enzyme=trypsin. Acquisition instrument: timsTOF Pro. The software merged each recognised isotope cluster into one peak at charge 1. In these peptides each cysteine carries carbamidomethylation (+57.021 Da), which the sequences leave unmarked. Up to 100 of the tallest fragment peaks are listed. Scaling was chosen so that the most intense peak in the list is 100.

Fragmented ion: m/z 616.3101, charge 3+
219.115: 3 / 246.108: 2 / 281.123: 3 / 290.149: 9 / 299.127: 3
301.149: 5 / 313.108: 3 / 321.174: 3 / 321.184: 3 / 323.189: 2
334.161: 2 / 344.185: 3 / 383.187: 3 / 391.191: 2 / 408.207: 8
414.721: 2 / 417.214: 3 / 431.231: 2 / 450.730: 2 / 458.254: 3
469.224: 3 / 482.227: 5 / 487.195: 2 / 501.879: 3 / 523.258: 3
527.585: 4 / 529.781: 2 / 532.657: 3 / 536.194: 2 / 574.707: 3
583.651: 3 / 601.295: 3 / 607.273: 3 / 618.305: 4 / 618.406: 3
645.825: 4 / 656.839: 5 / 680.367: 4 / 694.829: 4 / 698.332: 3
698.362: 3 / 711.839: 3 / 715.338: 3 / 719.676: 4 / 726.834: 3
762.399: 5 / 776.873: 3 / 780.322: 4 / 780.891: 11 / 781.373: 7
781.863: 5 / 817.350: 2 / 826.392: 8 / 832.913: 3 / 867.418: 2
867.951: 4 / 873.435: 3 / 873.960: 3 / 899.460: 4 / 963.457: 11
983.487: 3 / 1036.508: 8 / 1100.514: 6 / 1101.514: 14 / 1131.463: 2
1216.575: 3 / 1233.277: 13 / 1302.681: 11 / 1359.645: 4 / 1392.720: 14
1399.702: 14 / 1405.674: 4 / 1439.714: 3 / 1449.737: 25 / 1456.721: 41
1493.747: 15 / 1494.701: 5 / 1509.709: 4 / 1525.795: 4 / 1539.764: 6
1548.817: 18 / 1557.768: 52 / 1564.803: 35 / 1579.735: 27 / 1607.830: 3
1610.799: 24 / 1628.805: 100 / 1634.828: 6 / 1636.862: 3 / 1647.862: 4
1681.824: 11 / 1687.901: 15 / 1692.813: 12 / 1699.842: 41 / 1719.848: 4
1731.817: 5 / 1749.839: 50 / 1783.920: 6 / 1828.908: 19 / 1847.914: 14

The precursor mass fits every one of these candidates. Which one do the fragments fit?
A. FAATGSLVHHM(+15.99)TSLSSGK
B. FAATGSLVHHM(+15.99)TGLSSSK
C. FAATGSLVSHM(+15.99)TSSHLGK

B, that is, FAATGSLVHHM(+15.99)TGLSSSK.

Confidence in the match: high
Assignments:
219.12	b2
246.11	internal TGS
290.15	b3
301.15	internal AATG
321.17	y3
391.19	b4
408.21	y4
482.23	y9²⁺
656.84	y12²⁺
762.40	y8-CH4SO
826.39	y8
899.46	y9-CH4SO
963.46	y9
1100.51	y10
1392.72	y14-CH4SO
1399.70	y13
1439.71	b14
1456.72	y14
1539.76	y15-H2O
1557.77	y15
1564.80	y16-CH4SO
1610.80	y16-H2O
1628.81	y16
1681.82	y17-H2O
1699.84	y17